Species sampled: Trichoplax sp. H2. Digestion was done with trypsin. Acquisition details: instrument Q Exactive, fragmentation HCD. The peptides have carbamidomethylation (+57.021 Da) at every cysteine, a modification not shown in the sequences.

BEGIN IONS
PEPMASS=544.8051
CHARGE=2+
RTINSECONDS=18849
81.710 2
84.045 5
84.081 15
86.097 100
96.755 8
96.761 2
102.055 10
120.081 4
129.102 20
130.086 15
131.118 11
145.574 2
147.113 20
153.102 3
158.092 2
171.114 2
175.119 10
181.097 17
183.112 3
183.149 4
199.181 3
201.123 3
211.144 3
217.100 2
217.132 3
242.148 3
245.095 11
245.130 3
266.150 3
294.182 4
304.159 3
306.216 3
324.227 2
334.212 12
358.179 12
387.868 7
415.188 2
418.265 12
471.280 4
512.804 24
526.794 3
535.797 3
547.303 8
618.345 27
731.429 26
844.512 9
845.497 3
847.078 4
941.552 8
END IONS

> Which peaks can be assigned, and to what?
{"y1": 147.113, "y4": 418.265, "y5": 547.303, "y6": 618.345, "y7": 731.429, "y8": 844.512, "b2": 245.095, "b3": 358.179, "y1-H2O": 129.102, "y1-NH3": 130.086, "b2-CH4SO": 181.097, "b3-CH4SO": 294.182, "a2": 217.100, "prec-CH4SO++": 512.804, "prec-H2O++": 535.797, "int(GI)": 171.114, "int(PI-CO)": 183.149, "int(PI)": 211.144, "int(PIL)": 324.227, "imm. E-H2O": 84.045, "imm. K-NH3": 84.081, "imm. L/I": 86.097, "imm. E": 102.055}

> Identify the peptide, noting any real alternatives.
- M[+15.9949]PILAETGIK | 0.99

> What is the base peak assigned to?
mz=86.097; ion=imm. L/I; description=the immonium ion of leucine or isoleucine